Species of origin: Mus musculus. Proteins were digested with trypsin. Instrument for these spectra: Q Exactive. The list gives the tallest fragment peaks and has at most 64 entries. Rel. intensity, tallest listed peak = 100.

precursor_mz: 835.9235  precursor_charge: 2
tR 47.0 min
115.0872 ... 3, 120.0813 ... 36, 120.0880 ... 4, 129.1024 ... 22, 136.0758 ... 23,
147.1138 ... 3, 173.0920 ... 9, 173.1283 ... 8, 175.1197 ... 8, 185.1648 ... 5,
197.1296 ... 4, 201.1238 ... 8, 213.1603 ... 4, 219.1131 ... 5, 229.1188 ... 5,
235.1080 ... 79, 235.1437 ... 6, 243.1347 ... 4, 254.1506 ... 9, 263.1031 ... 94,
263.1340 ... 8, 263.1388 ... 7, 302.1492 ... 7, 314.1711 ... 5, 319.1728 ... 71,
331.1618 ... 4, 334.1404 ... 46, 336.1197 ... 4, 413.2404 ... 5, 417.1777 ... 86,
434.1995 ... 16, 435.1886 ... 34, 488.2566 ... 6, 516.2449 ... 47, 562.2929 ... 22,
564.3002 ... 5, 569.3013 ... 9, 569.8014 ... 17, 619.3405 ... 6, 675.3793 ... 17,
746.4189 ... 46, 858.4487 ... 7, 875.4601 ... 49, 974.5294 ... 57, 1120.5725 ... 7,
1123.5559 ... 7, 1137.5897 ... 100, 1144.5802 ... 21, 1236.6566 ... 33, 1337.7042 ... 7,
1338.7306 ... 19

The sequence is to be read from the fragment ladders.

The uncharged mass of the precursor at m/z 835.9235 (2+) is 1669.832 Da.

Starting from water plus a proton (19.018), the y series reads from the C-terminus:
y1 175.1197: +156.1019 = R
y3 319.1728: +144.0531 = a mass that would fit G + S
y4 434.1995: +115.0267 = D
y5 562.2929: +128.0934 = K
y6 675.3793: +113.0864 = L/I
y7 746.4189: +71.0396 = A
y8 875.4601: +129.0412 = E
y9 974.5294: +99.0693 = V
y10 1137.5897: +163.0603 = Y
y11 1236.6566: +99.0669 = V
y12 1337.7042: +101.0476 = T
From: last y ion; to: whole peptide (MH+); difference: 333.14 = a mass that would fit F + W

b series, read from the N-terminus, beginning at a proton (1.007):
b2 263.1031: +262.0958 = a mass that would fit D + F, or M + M
b3 334.1404: +71.0373 = A
b4 435.1886: +101.0482 = T

These singly charged ions give only part of the sequence: (262.0958 Da)ATVYVEALKD(144.0531 Da)R. Read L as L or I.

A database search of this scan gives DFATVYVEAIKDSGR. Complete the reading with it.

DF accounts for the 262.0958 gap (calc. 262.095).
SG accounts for the 144.0531 gap (calc. 144.053).
The peptide's calculated mass is 1669.831 Da.

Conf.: 99%
Peak identities:
175.1197 y1
319.1728 y3
434.1995 y4
562.2929 y5
675.3793 y6
746.4189 y7
875.4601 y8
974.5294 y9
1137.5897 y10
569.3013 y10^2+
1236.6566 y11
1337.7042 y12
263.1031 b2
334.1404 b3
435.1886 b4
302.1492 y3-NH3
1120.5725 y10-NH3
417.1777 b4-H2O
516.2449 b5-H2O
235.1080 a2
173.0920 int AT
173.1283 int TV-CO
201.1238 int TV
219.1131 int FA
229.1188 int VE
235.1437 int VY-CO
263.1388 int VY
314.1711 int EAI
331.1618 int KDS
413.2404 int VEAI
120.0813 immonium F
136.0758 immonium Y